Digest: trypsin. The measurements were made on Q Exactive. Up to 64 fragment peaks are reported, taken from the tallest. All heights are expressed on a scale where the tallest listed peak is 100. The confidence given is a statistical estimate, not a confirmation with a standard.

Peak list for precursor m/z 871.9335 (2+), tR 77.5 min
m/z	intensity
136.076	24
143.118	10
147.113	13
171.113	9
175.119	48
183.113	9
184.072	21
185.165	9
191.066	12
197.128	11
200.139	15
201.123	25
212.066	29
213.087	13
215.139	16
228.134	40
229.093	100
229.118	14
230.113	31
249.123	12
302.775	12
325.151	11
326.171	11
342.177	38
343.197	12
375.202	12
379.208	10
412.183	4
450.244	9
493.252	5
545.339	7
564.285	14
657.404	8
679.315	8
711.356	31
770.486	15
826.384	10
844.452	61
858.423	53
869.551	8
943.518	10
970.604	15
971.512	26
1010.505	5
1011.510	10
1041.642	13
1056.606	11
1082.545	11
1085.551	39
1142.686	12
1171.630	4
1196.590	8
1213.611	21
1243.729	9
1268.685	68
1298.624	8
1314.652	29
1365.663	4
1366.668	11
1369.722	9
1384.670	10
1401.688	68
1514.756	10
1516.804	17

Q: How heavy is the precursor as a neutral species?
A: 1741.852 Da, calculated as (m/z − 1.00728) × 2.

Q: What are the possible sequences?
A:
* NNISTQNLFFNAGFR (confident)

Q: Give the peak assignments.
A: y(1) 175.119, internal IS-H2O 183.113, internal NI-CO 200.139, internal IS 201.123, b(2)-NH3 212.066, internal NI 228.134, b(2) 229.093, internal TQ 230.113, b(3)-NH3 325.151, b(3) 342.177, internal NLF 375.202, y(3) 379.208, b(4)-NH3 412.183, y(4) 450.244, y(5) 564.285, y(6) 711.356, y(7) 858.423, y(8) 971.512, y(9) 1085.551, y(10)-NH3 1196.590, y(10) 1213.611, y(11) 1314.652, y(12)-NH3 1384.670, y(12) 1401.688

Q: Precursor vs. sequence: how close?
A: Since the calculated m/z is 871.9341, the error works out to -0.7 ppm.

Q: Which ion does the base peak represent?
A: mz=229.093; ion=b(2); description=the first 2 residues (NN), charge 1+